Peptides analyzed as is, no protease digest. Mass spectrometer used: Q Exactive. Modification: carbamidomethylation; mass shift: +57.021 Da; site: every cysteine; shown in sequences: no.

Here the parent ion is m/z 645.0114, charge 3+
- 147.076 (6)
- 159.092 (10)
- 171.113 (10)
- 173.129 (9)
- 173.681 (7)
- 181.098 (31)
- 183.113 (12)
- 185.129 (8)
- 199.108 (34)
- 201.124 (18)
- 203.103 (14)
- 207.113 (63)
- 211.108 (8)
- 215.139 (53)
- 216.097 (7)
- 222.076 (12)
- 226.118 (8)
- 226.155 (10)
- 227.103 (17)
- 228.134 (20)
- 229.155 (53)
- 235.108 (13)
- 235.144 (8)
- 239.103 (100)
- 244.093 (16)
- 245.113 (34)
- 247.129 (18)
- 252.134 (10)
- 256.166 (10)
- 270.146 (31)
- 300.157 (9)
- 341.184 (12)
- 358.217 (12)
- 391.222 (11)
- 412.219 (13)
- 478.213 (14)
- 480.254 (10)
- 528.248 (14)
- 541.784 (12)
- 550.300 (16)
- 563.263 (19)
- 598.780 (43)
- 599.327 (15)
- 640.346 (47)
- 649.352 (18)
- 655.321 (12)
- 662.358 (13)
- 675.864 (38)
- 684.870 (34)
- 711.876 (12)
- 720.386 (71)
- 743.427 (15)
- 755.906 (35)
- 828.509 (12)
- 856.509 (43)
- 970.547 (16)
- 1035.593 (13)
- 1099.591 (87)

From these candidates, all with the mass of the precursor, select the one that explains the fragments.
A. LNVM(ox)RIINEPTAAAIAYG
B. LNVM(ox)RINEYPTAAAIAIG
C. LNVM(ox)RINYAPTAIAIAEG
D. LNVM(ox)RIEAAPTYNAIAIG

Select A (LNVM(ox)RIINEPTAAAIAYG).

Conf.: very strong, 99%
Annotated peaks:
m/z 239.10: y2
m/z 1099.59: b9
m/z 720.39: b13^2
m/z 207.11: int. AY-CO
m/z 640.35: b11-H2O^2
m/z 856.51: b7
m/z 675.86: b12-H2O^2
m/z 755.91: b14^2
m/z 684.87: b12^2
m/z 199.11: int. PT
m/z 270.15: int. PTA
m/z 181.10: int. PT-H2O
m/z 228.13: b2
m/z 649.35: b11^2
m/z 227.10: int. EP
m/z 550.30: b9^2
m/z 970.55: b8
m/z 244.09: int. NE
m/z 743.43: b6
m/z 1035.59: b9-CH4SO
m/z 412.22: int. PTAAA
m/z 235.11: int. AY
m/z 828.51: a7
m/z 541.78: b9-NH3^2
m/z 711.88: b13-NH3^2
m/z 341.18: int. PTAA
m/z 252.13: int. PTA-H2O
m/z 171.11: int. PT-CO
m/z 256.17: int. AAI
m/z 185.13: int. AI
m/z 211.11: b2-NH3
m/z 216.10: int. NE-CO